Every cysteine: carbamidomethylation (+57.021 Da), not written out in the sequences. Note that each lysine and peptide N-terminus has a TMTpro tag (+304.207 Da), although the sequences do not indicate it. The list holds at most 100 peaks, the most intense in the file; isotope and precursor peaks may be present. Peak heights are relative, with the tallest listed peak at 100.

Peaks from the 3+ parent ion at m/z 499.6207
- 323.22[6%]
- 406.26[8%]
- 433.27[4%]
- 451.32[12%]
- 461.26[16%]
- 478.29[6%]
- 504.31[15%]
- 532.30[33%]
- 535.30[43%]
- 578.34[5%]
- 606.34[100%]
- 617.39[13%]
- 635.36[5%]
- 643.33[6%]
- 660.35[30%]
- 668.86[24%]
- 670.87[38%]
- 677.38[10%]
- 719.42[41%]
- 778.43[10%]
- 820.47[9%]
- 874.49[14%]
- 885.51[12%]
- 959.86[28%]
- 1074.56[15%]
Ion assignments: {"406.26": "b1", "461.26": "y3-17", "478.29": "y3", "532.30": "y4-17", "535.30": "b2", "578.34": "a3", "606.34": "b3", "660.35": "y5-17", "677.38": "y5", "719.42": "b4", "778.43": "y6", "820.47": "b5", "874.49": "y7-17", "1074.56": "y9-17"}
Candidate: TEALTQAFRR
Assignment confidence: near certain, 99%
Lower-ranked matches: none found
PTMs: only the fixed ones
Mass error: -1.9 ppm
Matched intensity: 67%
Cleavages seen: 6 of 9
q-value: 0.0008
Neutral mass: 1495.840 Da

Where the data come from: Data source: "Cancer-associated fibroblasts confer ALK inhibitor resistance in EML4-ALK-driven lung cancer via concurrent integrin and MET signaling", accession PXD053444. Sample source (organism): Homo sapiens. The protease here was trypsin. Instrument used: Q Exactive.